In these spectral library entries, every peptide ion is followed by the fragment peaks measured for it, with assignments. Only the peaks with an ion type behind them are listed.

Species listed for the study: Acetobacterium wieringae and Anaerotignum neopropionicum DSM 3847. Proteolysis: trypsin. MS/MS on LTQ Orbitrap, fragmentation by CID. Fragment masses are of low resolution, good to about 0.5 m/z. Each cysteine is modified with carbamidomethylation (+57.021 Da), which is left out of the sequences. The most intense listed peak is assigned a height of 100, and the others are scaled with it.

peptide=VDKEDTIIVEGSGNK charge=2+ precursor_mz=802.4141
318.14 4 y(3)
325.29 3 b(3)-H2O
343.23 5 b(3)
405.26 4 y(4)
454.24 9 b(4)-H2O
462.31 41 y(5)
463.34 4 y(5) iso1
472.30 23 b(4)
569.27 12 b(5)-H2O
570.43 2 b(5)-H2O iso1
573.39 21 y(6)-H2O
574.40 3 y(6)-H2O iso1
587.33 46 b(5)
588.34 4 b(5) iso1
591.37 52 y(6)
670.34 7 b(6)-H2O
673.23 5 y(7)-NH3
688.35 12 b(6)
690.32 78 y(7)
691.38 7 y(7) iso1
695.57 100 y(13)(2+)
752.87 16 y(14)(2+)
783.35 32 b(7)-H2O
793.36 62 p-H2O(2+)
896.51 15 b(8)-H2O
914.45 42 b(8)
916.54 31 y(9)
917.47 4 y(9) iso1
995.47 16 b(9)-H2O
1013.42 36 b(9)
1014.47 4 b(9) iso1
1017.52 45 y(10)
1018.50 7 y(10) iso1
1132.52 49 y(11)
1133.61 7 y(11) iso1
1142.52 26 b(10)
1261.60 45 y(12)
1262.63 6 y(12) iso1
1268.55 4 b(12)-H2O
1286.55 3 b(12)
1389.80 3 y(13)
Confidence: 99%